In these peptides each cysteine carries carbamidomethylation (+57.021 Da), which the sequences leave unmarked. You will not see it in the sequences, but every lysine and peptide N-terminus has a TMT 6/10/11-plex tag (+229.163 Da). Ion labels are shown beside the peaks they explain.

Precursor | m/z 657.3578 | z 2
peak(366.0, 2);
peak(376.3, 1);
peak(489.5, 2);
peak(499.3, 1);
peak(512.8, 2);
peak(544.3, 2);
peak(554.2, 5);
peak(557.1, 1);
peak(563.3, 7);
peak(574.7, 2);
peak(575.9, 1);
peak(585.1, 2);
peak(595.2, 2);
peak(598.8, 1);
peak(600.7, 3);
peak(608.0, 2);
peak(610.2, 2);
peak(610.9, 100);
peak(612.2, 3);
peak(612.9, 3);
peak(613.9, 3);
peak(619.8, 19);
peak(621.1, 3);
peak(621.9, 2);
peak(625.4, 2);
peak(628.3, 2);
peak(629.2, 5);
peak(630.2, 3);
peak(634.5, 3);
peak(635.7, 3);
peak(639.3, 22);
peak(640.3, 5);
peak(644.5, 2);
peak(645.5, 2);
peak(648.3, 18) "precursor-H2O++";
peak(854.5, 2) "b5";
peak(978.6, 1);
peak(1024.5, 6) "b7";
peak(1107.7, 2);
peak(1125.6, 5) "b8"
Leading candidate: FLCGFGLTIG 0.90
Calculated monoisotopic mass: 1312.7052 Da; Error: -3.2 ppm; Intensity explained: 12%; From protein: Mitochondrial import receptor subunit TOM40 homolog (Tomm40, Q75Q40); Protein's organism: Rattus norvegicus; Observed mass: 1312.701 Da

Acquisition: The sample material stems from Rattus norvegicus. Recorded for this sample: strain: Han Wistar (RjHan:WI); time: 12 weeks on diet; diet: CDAA and CSAA animals mixed in one TMT plex. Proteolysis was carried out with trypsin. Acquisition details: instrument Orbitrap Fusion Lumos, fragmentation CID. Fragment masses are of low resolution, good to about 0.5 m/z.